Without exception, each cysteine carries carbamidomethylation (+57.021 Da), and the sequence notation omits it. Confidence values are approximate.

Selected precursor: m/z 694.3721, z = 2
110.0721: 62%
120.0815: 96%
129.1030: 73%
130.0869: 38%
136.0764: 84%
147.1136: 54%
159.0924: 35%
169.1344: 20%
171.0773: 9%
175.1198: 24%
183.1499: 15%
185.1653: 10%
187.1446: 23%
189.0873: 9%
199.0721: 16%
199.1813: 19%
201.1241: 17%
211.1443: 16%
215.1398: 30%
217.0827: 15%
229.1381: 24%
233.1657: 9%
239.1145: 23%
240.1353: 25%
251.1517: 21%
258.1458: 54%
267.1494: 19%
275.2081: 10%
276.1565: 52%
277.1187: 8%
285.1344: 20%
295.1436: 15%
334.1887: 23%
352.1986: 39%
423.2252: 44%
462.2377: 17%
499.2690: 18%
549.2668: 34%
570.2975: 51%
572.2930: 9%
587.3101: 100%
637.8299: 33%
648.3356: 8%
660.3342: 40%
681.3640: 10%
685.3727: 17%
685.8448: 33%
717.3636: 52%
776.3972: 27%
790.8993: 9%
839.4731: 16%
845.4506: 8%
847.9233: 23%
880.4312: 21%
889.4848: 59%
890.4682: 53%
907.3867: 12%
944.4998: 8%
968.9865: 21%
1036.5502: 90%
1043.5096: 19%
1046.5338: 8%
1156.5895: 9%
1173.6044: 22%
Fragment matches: 147.1136 is y1 +K, 276.1565 is y2 +E, 462.2377 is y3 +W, 549.2668 is y4 +S, 648.3356 is y5 +V, 776.3972 is y6 +Q, 889.4848 is y7 +L, 1036.5502 is y8 +F, 1173.6044 is y9 +H, 587.3101 is y9(2+), 637.8299 is y10(2+) +T, 215.1398 is b2 +IT, 352.1986 is b3 +H, 499.2690 is b4 +F, 839.4731 is b7 +LQV, 129.1030 is y1-H2O, 130.0869 is y1-NH3, 258.1458 is y2-H2O, 1156.5895 is y9-NH3, 334.1887 is b3-H2O, 187.1446 is a2, 685.3727 is precursor-H2O(2+), 239.1145 is int. TH, 285.1344 is int. HF, 110.0721 is H immonium, 120.0815 is F immonium, 159.0924 is W immonium
Interpretation: ITHFLQVSWEK, very high
Formula: C66H98N16O17
Theoretical neutral mass: 1386.7296 Da
Protein's organism: Homo sapiens
Precursor neutral mass: 1386.730 Da
Order not shown by the fragments: none

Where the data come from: Sample origin: Homo sapiens. Fragmentation used: HCD.